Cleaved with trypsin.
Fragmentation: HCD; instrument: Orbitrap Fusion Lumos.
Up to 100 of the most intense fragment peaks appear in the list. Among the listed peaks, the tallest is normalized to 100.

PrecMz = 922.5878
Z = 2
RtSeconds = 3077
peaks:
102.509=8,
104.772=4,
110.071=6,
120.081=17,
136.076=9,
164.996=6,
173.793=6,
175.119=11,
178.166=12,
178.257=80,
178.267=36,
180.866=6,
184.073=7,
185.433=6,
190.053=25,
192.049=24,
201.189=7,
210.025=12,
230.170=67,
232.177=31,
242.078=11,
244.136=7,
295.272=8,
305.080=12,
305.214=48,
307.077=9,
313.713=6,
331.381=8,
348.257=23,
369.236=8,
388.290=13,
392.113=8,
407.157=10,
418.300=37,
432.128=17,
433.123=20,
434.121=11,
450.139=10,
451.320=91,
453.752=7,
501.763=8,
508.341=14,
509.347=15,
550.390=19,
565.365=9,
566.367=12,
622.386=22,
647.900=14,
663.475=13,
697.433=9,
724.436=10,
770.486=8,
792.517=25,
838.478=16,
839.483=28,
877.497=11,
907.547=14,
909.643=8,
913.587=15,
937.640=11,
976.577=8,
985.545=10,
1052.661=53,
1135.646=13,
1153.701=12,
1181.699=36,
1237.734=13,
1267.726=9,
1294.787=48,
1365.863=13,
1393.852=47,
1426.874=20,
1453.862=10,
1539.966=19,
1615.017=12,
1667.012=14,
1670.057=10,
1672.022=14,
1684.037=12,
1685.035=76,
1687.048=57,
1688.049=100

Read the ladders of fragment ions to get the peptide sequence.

The precursor is at m/z 922.5878, its charge is 2+, and its neutral mass is 1843.161 Da.

From the C-terminus, the y series, with water plus one proton (19.018) as its origin:
y1 451.320: +432.302 = K(+304.21)
y2 550.390: +99.070 = V
y3 663.475: +113.085 = L/I
y4 792.517: +129.042 = E
y5 907.547: +115.030 = D
y7 1426.874: +519.327 = maybe K(+304.21) + S; order not shown
Last y ion to whole peptide (MH+): 417.29 = L/I with the terminal +304.21

b series read N-terminus first; origin at a proton (1.007):
b1 418.300: +417.293 = L/I with the terminal +304.21
b3 937.640: +519.340 = maybe K(+304.21) + S; order not shown
b4 1052.661: +115.021 = D
b5 1181.699: +129.038 = E
b6 1294.787: +113.088 = L/I
b7 1393.852: +99.065 = V
Difference between MH+ less water and the last b ion: 432.31 = K(+304.21)

Partial sequence: (tmtpro)-L[519.340]DELVK(tmtpro). I and L are not distinguished.

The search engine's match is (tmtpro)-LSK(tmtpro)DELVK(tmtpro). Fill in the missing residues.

Gap 519.340 -> SK(tmtpro) (519.334)
The whole peptide comes to 1843.160 Da, against 1843.161 measured.

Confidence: 99%
Fragment annotation: 305.21 (cleaved tag), 418.30 (b1), 451.32 (y1), 550.39 (y2), 647.90 (b6²⁺), 663.48 (y3), 697.43 (b7²⁺), 792.52 (y4), 907.55 (y5), 909.64 (a3), 913.59 (precursor-H2O²⁺), 937.64 (b3), 1052.66 (b4), 1181.70 (b5), 1294.79 (b6), 1365.86 (a7), 1393.85 (b7), 1426.87 (y7)